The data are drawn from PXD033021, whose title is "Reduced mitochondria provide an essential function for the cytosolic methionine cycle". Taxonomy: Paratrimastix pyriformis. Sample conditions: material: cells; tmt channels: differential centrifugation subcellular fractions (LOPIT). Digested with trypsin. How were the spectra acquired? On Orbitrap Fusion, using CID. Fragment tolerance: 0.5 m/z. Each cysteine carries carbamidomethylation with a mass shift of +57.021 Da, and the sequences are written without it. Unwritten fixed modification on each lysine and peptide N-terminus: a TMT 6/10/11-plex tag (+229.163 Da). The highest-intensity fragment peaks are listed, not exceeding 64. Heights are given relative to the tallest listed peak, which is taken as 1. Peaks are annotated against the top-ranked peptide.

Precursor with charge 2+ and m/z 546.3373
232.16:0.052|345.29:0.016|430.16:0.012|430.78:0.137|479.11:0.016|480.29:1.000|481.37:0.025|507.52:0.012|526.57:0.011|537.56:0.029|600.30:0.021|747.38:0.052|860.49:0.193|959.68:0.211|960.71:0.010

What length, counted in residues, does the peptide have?
The peptide is 8 residues long.

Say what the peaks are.
b7+	959.68
b6+	860.49
b5+	747.38
y2+	232.16
p-H2O++	537.56
b4+	600.30
y3+	345.29
b7+ isotope	960.71

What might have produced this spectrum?
LGSLFLVN
Certainty: 99%